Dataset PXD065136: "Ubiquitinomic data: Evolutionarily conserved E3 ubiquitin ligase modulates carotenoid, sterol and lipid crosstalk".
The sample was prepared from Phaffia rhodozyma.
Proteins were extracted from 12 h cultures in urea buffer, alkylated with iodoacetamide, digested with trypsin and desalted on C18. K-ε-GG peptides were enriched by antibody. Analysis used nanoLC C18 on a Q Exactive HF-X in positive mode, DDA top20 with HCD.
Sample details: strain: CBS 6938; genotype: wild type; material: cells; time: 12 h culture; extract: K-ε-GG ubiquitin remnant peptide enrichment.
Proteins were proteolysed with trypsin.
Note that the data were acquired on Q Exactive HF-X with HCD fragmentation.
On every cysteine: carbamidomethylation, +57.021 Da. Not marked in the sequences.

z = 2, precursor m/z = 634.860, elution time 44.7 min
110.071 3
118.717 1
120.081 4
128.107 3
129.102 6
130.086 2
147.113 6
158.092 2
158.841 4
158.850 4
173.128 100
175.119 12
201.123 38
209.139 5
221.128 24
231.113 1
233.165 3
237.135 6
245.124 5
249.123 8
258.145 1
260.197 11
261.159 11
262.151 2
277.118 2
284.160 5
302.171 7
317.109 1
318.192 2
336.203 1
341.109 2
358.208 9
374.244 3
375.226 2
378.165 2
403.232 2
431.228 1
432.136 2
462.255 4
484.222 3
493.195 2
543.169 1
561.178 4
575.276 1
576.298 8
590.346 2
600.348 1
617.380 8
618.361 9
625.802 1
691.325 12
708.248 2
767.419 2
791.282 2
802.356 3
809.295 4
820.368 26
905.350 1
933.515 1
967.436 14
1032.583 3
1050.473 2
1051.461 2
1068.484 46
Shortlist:
1) HVVFGQVIQNK (prob. 90%)
Modified residues: none; Elemental formula: C58H93N17O15; Theoretical neutral mass: 1267.7037 Da; Share of listed intensity explained: 9%; Protein match: Peptidyl-prolyl cis-trans isomerase D (A0A0F7SIT2); Protein positions: 141-151; Order not shown by the fragments: H1-V2, F4-V7, I8-N10
Assignments: y(1) (147.113); y(8) (933.515); y(9) (1032.583); b(2) (237.135); b(3) (336.203); b(7) (767.419); y(1)-H2O (129.102); y(1)-NH3 (130.086); b(3)-H2O (318.192); a(2) (209.139); immonium H (110.071); immonium F (120.081)
Probable second peptide in the scan: TVTFEDNSDIK, charge 2, m/z 634.80; its peaks: b(2) (201.123); y(2) (260.197); b(3) (302.171); y(3) (375.226); y(4) (462.255); y(5) (576.298); y(6) (691.325); y(7) (820.368); y(8) (967.436); y(9) (1068.484)